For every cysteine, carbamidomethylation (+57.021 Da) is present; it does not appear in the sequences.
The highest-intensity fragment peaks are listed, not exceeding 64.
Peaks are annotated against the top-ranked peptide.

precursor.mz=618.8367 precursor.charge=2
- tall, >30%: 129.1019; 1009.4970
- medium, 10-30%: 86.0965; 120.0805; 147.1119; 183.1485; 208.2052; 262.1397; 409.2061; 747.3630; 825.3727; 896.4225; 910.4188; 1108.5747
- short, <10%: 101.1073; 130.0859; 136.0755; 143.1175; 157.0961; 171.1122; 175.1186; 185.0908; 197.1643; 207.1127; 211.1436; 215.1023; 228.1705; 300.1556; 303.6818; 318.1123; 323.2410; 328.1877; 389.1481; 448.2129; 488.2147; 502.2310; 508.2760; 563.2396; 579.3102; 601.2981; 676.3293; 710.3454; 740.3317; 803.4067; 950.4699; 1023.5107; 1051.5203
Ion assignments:
Imm-L/I	86.0965
a1	101.1073
Imm-F	120.0805
y1-H2O	129.1019
y1-NH3	130.0859
internal AV-CO	143.1175
y1	147.1119
internal AV	171.1122
b2-NH3	211.1436
b2	228.1705
y2	262.1397
internal LAD	300.1556
internal ADM	318.1123
b3-H2O	323.2410
internal ADMA	389.1481
y3	409.2061
y4	508.2760
y5	579.3102
y6	710.3454
y7	825.3727
y8	896.4225
y9	1009.4970
y10	1108.5747
Ranking:
1) KVLADMAVFDK, almost certain, 99%
PTMs: none
Formula: C56H93N13O16S
Matched intensity: 69%
Cleavages seen: 10 of 10
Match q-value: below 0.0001
From protein: Large ribosomal subunit protein bL20 (rplT, A0A081VDL1)
Position in protein: 93-103
Observed mass: 1235.659 Da
Stretches of unproven order: none

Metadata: Biological source: Burkholderia sp. H5.7(2011). Experimental condition: strain: SRS-46; genome: SAMN08567954; material: cells; treatment: untreated (no uranium); dose: 0 µM uranium; time: 1 day; medium: 4 M medium with 0.04% yeast extract. Digestion enzyme: trypsin. MS instrument: Q Exactive.